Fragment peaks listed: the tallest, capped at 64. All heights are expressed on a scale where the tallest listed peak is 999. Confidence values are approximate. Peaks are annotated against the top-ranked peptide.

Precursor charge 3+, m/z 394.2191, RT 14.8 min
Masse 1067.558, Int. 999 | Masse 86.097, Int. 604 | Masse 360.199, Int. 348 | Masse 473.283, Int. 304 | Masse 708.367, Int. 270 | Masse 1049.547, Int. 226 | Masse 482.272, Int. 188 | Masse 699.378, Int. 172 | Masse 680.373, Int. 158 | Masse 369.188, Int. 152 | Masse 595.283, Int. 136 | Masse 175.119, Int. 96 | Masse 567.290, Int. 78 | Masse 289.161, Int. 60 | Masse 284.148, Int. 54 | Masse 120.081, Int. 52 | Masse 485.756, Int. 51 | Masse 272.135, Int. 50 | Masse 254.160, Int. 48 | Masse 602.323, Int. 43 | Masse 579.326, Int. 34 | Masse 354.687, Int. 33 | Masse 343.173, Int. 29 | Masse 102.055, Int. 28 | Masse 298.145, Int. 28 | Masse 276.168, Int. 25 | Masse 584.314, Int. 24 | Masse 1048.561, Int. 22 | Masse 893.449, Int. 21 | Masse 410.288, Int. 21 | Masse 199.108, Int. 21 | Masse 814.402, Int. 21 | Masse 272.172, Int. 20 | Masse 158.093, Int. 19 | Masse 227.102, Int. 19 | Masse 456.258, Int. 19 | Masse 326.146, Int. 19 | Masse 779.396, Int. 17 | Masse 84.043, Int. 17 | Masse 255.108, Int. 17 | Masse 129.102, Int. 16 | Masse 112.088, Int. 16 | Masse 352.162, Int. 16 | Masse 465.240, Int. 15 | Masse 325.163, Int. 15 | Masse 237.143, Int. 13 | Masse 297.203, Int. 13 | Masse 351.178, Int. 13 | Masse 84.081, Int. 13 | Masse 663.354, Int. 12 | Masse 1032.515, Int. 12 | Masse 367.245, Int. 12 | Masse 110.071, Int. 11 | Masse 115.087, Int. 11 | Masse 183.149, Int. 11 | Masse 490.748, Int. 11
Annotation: 84.043 -> imm(E-H2O), 86.097 -> imm(L/I), 102.055 -> imm(E), 112.088 -> imm(R-NH3), 158.093 -> y1-NH3, 175.119 -> y1, 183.149 -> a2, 199.108 -> PE-CO internal, 227.102 -> PE internal, 237.143 -> y4++, 254.160 -> PR internal, 272.135 -> y2-NH3, 289.161 -> y2, 343.173 -> y3-NH3, 354.687 -> b6++, 360.199 -> y3, 367.245 -> b3, 369.188 -> PRD internal, 456.258 -> y4-NH3, 473.283 -> y4, 482.272 -> b4, 485.756 -> y8++, 579.326 -> b5, 584.314 -> y5-H2O, 595.283 -> PRDPE internal, 602.323 -> y5, 680.373 -> a6, 699.378 -> y6, 708.367 -> b6, 814.402 -> y7, 1049.547 -> y9-H2O, 1067.558 -> y9
Best match: LPRDPEIANR
How sure: 0.99
PTMs: none
Chemical formula: C50H85N17O16
Matched intensity: 89%
Protein match: PLP-dependent transferase (SMACR_08048, A0A8S8ZRG2)
Location: 251-260
Taxon: Sordaria macrospora
Residues the ladder does not order: none

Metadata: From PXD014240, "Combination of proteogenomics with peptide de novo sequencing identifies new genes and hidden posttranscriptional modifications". Species sampled: Sordaria macrospora. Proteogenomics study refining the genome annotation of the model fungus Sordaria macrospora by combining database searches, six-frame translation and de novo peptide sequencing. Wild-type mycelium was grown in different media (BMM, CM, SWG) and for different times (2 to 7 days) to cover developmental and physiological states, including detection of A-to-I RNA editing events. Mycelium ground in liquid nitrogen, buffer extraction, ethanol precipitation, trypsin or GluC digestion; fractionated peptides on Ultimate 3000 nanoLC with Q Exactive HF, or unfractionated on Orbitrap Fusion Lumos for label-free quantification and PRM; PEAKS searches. Recorded for this sample: strain: R19027 (wild type); genotype: wild type; genome: PRJNA391581; material: mycelium; time: 7 days; medium: BMM liquid medium; method: trypsin digestion, pH 8. Digestion of the proteins employed trypsin.